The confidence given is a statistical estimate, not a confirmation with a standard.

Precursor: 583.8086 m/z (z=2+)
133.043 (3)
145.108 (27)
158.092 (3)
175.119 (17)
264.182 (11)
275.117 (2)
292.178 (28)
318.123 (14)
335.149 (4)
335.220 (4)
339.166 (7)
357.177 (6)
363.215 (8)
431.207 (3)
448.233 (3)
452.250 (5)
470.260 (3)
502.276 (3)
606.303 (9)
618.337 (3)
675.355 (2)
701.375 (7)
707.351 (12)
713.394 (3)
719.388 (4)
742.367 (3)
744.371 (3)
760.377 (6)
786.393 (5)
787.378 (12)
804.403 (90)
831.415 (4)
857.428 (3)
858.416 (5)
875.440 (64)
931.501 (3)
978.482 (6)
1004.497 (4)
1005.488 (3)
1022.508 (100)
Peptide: (+144.10)-FAPTGTIC(+57.02)R
Probability: 0.99
Molecular formula: C48[13C]3H83N14[15N]O14S | Calculated mass: 1165.6036 Da | Precursor mass error: -0.8 ppm | Bonds covered: 8 of 8 | Measured neutral mass: 1165.603 Da | Order taken from the database: none
Peak assignments: y1 175.12 | y2 335.15 | y3 448.23 | y5 606.30 | y6 707.35 | y7 804.40 | y8 875.44 | b1 292.18 | b2 363.22 | b5 618.34 | b6 719.39 | y1-NH3 158.09 | y2-NH3 318.12 | y3-NH3 431.21 | y7-H2O 786.39 | y7-NH3 787.38 | y8-H2O 857.43 | y8-NH3 858.42 | b6-H2O 701.38 | a1 264.18 | a2 335.22 | internal-PTGT 357.18 | internal-PTGTI 470.26 | immonium C(cam) 133.04 | tag ion 145.11

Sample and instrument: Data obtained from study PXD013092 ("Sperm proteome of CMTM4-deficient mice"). The sample is from Mus musculus. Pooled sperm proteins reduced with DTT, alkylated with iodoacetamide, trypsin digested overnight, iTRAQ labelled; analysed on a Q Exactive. Sample conditions: material: sperm; itraq mix: Cmtm4 knockout and wild type. Digestion: trypsin. For these measurements the instrument was Q Exactive.